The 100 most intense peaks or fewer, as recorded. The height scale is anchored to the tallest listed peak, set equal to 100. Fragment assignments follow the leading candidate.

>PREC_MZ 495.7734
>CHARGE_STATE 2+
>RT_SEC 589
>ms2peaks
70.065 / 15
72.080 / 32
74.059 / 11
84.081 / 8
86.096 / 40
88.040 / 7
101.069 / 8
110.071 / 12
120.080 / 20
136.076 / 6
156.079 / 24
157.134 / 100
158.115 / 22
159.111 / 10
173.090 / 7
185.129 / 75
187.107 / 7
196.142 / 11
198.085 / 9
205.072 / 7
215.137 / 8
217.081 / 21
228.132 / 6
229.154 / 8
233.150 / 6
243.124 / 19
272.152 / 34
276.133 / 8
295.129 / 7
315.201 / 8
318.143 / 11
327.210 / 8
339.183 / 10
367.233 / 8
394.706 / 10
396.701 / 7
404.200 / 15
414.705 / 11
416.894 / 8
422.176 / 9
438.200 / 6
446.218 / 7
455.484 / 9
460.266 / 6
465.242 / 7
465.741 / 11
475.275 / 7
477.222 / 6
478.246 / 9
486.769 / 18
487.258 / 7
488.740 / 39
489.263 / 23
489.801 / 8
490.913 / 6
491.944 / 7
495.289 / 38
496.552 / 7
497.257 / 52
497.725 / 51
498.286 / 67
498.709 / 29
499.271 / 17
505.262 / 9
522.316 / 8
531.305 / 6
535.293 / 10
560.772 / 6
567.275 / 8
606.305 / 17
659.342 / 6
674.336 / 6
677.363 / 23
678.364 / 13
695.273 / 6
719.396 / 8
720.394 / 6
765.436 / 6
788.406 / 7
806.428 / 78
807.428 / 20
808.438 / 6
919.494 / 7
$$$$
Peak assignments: 74.059 is imm. T | 84.081 is imm. K-NH3 | 86.096 is imm. L/I | 157.134 is a2 | 185.129 is b2 | 367.233 is b4-H2O | 486.769 is prec-H2O++ | 487.258 is prec-NH3++ | 505.262 is y5 | 606.305 is y6 | 719.396 is y7 | 720.394 is y7 13C | 806.428 is y8 | 807.428 is y8 13C | 808.438 is y8 13C2
Match: AISLTESAAK, probability 0.99
Mods: none
Calculated mass: 989.5393 Da
Organism: Methylotuvimicrobium alcaliphilum
Measured neutral mass: 989.532 Da

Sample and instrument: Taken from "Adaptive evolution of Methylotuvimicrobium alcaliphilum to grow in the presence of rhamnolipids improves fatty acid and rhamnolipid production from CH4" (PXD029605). Material from Methylotuvimicrobium alcaliphilum 20Z was analysed. Sample details: material: cells; medium: Pi medium with methane. Peptides were produced with trypsin as the protease. MS instrument: 6550 iFunnel Q-TOF LC/MS.